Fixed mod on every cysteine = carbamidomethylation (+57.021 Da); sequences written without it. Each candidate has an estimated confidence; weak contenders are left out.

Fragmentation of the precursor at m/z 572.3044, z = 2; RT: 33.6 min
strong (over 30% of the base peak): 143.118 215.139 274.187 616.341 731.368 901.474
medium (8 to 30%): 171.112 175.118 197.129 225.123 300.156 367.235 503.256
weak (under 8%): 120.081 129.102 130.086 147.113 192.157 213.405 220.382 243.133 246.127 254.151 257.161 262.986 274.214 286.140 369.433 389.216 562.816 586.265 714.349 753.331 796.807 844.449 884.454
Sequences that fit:
1) ELGIDLNDVR, 99%
Elemental formula: C48H82N14O18
Monoisotopic mass: 1142.5932 Da
Error: +1.0 ppm
Backbone bonds with an ion: 8 of 9
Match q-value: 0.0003
Neutral mass: 1142.594 Da
Residues the ladder does not order: E1-L2
What each peak is:
- LG-CO internal, 143.12
- LG internal, 171.11
- y1, 175.12
- a2, 215.14
- b2-H2O, 225.12
- b2, 243.13
- y2-NH3, 257.16
- y2, 274.19
- GID internal, 286.14
- b3, 300.16
- y3, 389.22
- y4, 503.26
- y5, 616.34
- y6-NH3, 714.35
- y6, 731.37
- y7, 844.45
- y8-NH3, 884.45
- y8, 901.47

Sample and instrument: Digestion of the proteins employed trypsin. Run on Q Exactive HF, fragmented with HCD.